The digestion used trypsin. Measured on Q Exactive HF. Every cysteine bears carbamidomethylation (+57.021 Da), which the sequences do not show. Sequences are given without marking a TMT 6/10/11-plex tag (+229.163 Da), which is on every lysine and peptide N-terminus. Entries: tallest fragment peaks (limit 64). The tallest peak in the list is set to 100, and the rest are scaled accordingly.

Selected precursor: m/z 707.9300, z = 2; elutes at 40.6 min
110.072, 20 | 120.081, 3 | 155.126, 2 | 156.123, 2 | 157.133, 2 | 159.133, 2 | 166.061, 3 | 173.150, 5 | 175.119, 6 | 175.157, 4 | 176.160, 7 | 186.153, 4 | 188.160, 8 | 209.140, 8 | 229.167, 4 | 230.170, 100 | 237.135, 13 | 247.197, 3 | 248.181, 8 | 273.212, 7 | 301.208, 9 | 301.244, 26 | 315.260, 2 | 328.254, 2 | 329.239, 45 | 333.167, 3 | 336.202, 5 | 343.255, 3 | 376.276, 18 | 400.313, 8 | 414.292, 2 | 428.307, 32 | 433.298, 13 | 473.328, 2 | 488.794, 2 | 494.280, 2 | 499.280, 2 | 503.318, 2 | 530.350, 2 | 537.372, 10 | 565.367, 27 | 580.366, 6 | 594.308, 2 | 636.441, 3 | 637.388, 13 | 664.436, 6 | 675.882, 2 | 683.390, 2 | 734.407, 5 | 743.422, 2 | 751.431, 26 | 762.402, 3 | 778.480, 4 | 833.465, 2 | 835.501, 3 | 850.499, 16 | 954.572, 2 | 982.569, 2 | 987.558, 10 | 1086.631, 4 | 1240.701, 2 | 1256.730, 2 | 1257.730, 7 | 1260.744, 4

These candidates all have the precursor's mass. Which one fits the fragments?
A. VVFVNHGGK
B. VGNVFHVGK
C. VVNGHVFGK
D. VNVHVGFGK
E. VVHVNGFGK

E, namely VVHVNGFGK.

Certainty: 90%
Annotated peaks: 110.072: imm. H, 120.081: imm. F, 209.140: internal VH-28, 230.170: tag ion, 237.135: internal VH, 301.244: a_1, 329.239: b_1, 336.202: internal VHV, 376.276: y_1, 400.313: a_2, 428.307: b_2, 433.298: y_2, 494.280: y_7^2+, 537.372: a_3, 565.367: b_3, 580.366: y_3, 636.441: a_4, 637.388: y_4, 664.436: b_4, 734.407: y_5-17, 751.431: y_5, 778.480: b_5, 833.465: y_6-17, 835.501: b_6, 850.499: y_6, 954.572: a_7, 982.569: b_7, 987.558: y_7, 1086.631: y_8